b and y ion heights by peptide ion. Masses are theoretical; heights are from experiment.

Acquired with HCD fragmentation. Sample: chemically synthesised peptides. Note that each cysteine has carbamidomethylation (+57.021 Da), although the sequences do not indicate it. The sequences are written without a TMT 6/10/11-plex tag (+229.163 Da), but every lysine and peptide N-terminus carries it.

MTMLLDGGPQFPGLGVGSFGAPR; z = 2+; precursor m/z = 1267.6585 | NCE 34
- 272.172 ... 11.00 (y2)
- 361.211 ... 25.00 (b1)
- 462.258 ... 18.99 (b2)
- 593.299 ... 36.01 (b3)
- 691.352 ... 13.00 (y7)
- 706.383 ... 64.01 (b4)
- 819.467 ... 40.99 (b5)
- 847.442 ... 21.00 (y9)
- 934.494 ... 100.00 (b6)
- 991.515 ... 18.99 (b7)
- 1048.537 ... 32.01 (b8)
- 1114.600 ... 71.00 (y12)
- 1261.669 ... 26.00 (y13)
- 1273.648 ... 21.00 (b10)
- 1420.717 ... 23.00 (b11)
- 1486.780 ... 17.00 (y15)
- 1600.823 ... 56.01 (y17)
- 1715.850 ... 10.00 (y18)
- 1828.934 ... 11.00 (y19)

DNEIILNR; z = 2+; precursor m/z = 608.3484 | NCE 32
- 175.119 ... 73.00 (y1)
- 289.162 ... 7.00 (y2)
- 345.197 ... 36.01 (b1)
- 402.246 ... 9.00 (y3)
- 459.240 ... 11.00 (b2)
- 515.330 ... 11.00 (y4)
- 588.283 ... 85.99 (b3)
- 628.414 ... 27.00 (y5)
- 701.367 ... 100.00 (b4)
- 757.457 ... 9.00 (y6)
- 814.451 ... 87.01 (b5)
- 871.500 ... 43.99 (y7)
- 927.535 ... 31.01 (b6)
- 1041.578 ... 30.00 (b7)

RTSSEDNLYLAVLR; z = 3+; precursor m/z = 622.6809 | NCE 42
- 175.119 ... 56.98 (y1)
- 193.639 ... 3.00 (b1^2)
- 244.163 ... 2.00 (b2^2)
- 287.679 ... 2.00 (b3^2)
- 288.203 ... 9.00 (y2)
- 331.195 ... 3.00 (b4^2)
- 386.271 ... 3.00 (b1)
- 387.271 ... 11.00 (y3)
- 395.716 ... 13.00 (b5^2)
- 453.230 ... 100.00 (b6^2)
- 458.309 ... 38.99 (y4)
- 510.251 ... 60.01 (b7^2)
- 566.793 ... 28.00 (b8^2)
- 571.393 ... 38.99 (y5)
- 648.325 ... 13.00 (b9^2)
- 661.383 ... 1.00 (b4)
- 704.867 ... 4.00 (b10^2)
- 734.456 ... 28.00 (y6)
- 740.386 ... 2.00 (b11^2)
- 740.886 ... 1.00 (y13^2)
- 790.426 ... 3.00 (b5)
- 847.540 ... 5.00 (y7)
- 905.453 ... 13.00 (b6)
- 961.583 ... 5.00 (y8)
- 1019.496 ... 13.00 (b7)
- 1076.610 ... 1.00 (y9)
- 1132.580 ... 3.00 (b8)
- 1295.643 ... 1.00 (b9)

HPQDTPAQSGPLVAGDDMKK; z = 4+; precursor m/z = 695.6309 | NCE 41
- 296.674 ... 13.00 (b3^2)
- 327.205 ... 10.00 (y4^3)
- 354.187 ... 33.01 (b4^2)
- 367.229 ... 100.00 (b1)
- 376.276 ... 20.00 (y1)
- 404.711 ... 18.01 (b5^2)
- 432.791 ... 29.00 (y3^2)
- 453.238 ... 12.00 (b6^2)
- 488.756 ... 12.00 (b7^2)
- 490.304 ... 26.00 (y4^2)
- 547.818 ... 3.00 (y5^2)
- 552.785 ... 4.00 (b8^2)
- 576.328 ... 32.01 (y6^2)
- 592.340 ... 10.00 (b3)
- 611.847 ... 70.02 (y7^2)
- 661.381 ... 41.99 (y8^2)
- 707.367 ... 47.00 (b4)
- 717.923 ... 12.00 (y9^2)
- 733.534 ... 4.00 (y2)
- 766.450 ... 25.00 (y10^2)
- 794.960 ... 15.00 (y11^2)
- 808.415 ... 32.01 (b5)
- 838.476 ... 14.00 (y12^2)
- 864.574 ... 9.00 (y3)
- 905.468 ... 2.00 (b6)
- 976.505 ... 9.00 (b7)
- 979.601 ... 4.00 (y4)
- 1104.564 ... 4.00 (b8)
- 1151.649 ... 9.00 (y6)
- 1222.687 ... 17.00 (y7)
- 1321.755 ... 4.00 (y8)

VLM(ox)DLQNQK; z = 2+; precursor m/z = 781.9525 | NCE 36
- 329.239 ... 100.00 (b1)
- 376.276 ... 46.00 (y1)
- 442.323 ... 52.00 (b2)
- 504.334 ... 26.00 (y2)
- 589.358 ... 7.00 (b3)
- 618.377 ... 40.99 (y3)
- 704.385 ... 31.01 (b4)
- 746.436 ... 33.01 (y4)
- 817.469 ... 7.00 (b5)
- 859.520 ... 64.01 (y5)
- 945.528 ... 6.00 (b6)
- 974.547 ... 25.00 (y6)
- 1059.571 ... 6.00 (b7)
- 1121.582 ... 6.00 (y7)
- 1187.629 ... 5.00 (b8)
- 1234.666 ... 11.00 (y8)

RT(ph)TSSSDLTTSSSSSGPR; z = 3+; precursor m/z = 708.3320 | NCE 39
- 175.119 ... 31.01 (y1)
- 193.639 ... 7.00 (b1^2)
- 272.172 ... 23.00 (y2)
- 284.146 ... 23.00 (b2^2)
- 329.193 ... 10.00 (y3)
- 378.186 ... 9.00 (b4^2)
- 386.271 ... 9.00 (b1)
- 416.225 ... 14.00 (y4)
- 421.702 ... 6.00 (b5^2)
- 503.257 ... 23.00 (y5)
- 522.732 ... 100.00 (b7^2)
- 579.274 ... 15.00 (b8^2)
- 590.289 ... 28.00 (y6)
- 677.321 ... 41.99 (y7)
- 764.353 ... 72.02 (y8)
- 865.401 ... 70.02 (y9)
- 966.449 ... 54.98 (y10)
- 1044.456 ... 7.00 (b7)
- 1079.533 ... 31.01 (y11)
- 1194.560 ... 9.00 (y12)
- 1258.588 ... 8.00 (b9)
- 1368.624 ... 8.00 (y14)

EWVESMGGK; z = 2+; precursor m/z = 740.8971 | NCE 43
- 359.213 ... 100.00 (b1)
- 376.276 ... 15.00 (y1)
- 433.297 ... 12.00 (y2)
- 490.319 ... 23.00 (y3)
- 545.292 ... 54.00 (b2)
- 621.359 ... 12.00 (y4)
- 644.361 ... 22.00 (b3)
- 708.391 ... 18.99 (y5)
- 773.403 ... 24.00 (b4)
- 837.434 ... 13.00 (y6)
- 860.435 ... 13.00 (b5)
- 936.502 ... 6.00 (y7)
- 991.476 ... 3.00 (b6)
- 1048.497 ... 2.00 (b7)
- 1122.582 ... 5.00 (y8)

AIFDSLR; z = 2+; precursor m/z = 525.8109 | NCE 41
- 175.119 ... 87.01 (y1)
- 288.203 ... 8.00 (y2)
- 301.207 ... 45.00 (b1)
- 375.235 ... 100.00 (y3)
- 414.291 ... 43.99 (b2)
- 490.262 ... 6.00 (y4)
- 561.360 ... 20.00 (b3)
- 637.330 ... 9.00 (y5)
- 676.387 ... 89.99 (b4)
- 750.414 ... 10.00 (y6)
- 763.419 ... 30.00 (b5)

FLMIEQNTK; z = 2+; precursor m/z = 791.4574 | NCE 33
- 376.276 ... 89.99 (y1)
- 377.239 ... 100.00 (b1)
- 477.323 ... 36.01 (y2)
- 490.323 ... 81.01 (b2)
- 591.366 ... 45.00 (y3)
- 621.363 ... 98.00 (b3)
- 719.425 ... 48.00 (y4)
- 734.447 ... 60.01 (b4)
- 848.468 ... 74.02 (y5)
- 863.490 ... 50.98 (b5)
- 961.552 ... 64.01 (y6)
- 991.548 ... 26.00 (b6)
- 1092.592 ... 64.99 (y7)
- 1105.591 ... 20.00 (b7)
- 1205.676 ... 47.00 (y8)
- 1206.639 ... 27.00 (b8)

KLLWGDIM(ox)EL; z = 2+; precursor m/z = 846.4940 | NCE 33
- 408.180 ... 10.00 (y3)
- 521.264 ... 1.00 (y4)
- 528.852 ... 4.00 (b5^2)
- 586.366 ... 100.00 (b6^2)
- 587.428 ... 6.00 (b1)
- 642.908 ... 38.99 (b7^2)
- 700.512 ... 5.00 (b2)
- 716.425 ... 28.00 (b8^2)
- 780.947 ... 21.00 (b9^2)
- 813.596 ... 8.00 (b3)
- 879.392 ... 1.00 (y7)
- 999.676 ... 3.00 (b4)
- 1056.697 ... 2.00 (b5)
- 1171.724 ... 8.00 (b6)
- 1284.808 ... 4.00 (b7)